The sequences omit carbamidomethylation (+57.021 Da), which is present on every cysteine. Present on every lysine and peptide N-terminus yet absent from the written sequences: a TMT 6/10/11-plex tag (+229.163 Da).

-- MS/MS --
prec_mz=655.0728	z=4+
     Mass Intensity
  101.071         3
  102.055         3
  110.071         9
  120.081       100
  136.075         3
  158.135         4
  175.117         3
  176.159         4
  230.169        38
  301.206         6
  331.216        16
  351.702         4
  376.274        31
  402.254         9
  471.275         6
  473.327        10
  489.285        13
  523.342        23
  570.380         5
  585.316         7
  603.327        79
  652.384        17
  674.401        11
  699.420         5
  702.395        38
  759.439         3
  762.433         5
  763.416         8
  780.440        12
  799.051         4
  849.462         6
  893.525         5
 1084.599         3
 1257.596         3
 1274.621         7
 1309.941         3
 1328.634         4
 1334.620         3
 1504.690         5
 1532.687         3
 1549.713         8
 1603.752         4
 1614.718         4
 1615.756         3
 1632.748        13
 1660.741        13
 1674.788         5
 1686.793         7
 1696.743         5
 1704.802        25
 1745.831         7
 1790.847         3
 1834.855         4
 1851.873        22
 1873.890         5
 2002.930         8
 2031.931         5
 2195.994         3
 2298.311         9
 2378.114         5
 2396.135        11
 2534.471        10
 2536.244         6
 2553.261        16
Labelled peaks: 376.27: y1 +K | 523.34: y2 +F | 652.38: y3 +E | 780.44: y4 +Q | 893.53: y5 +I | 301.21: b1 +A | 402.25: b2 +T | 489.29: b3 +S | 603.33: b4 +N | 702.40: b5 +V | 849.46: b6 +F | 762.43: y4-H2O | 763.42: y4-NH3 | 1704.80: y12-CH4SO | 1851.87: y13-CH4SO | 471.28: b3-H2O | 585.32: b4-H2O | 1532.69: b12-CH4SO | 1660.74: b13-CH4SO | 674.40: a5 | 101.07: imm Q | 102.06: imm E | 120.08: imm F | 230.17: cleaved tag
Candidates:
1. ATSNVFAM(+15.99)FDQTQIQEFK plus a calcium ion in place of two protons (+37.947 Da), site not determined [0.90]
Neutral mass: 2616.262 Da

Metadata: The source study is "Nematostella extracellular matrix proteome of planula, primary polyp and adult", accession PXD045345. Material from Nematostella vectensis was analysed. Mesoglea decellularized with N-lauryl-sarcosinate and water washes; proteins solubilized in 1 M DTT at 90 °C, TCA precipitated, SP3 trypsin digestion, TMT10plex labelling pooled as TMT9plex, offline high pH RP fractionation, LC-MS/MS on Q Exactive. The sample: material: decellularized mesoglea (extracellular matrix). Protease used: trypsin. Spectrometer: Q Exactive.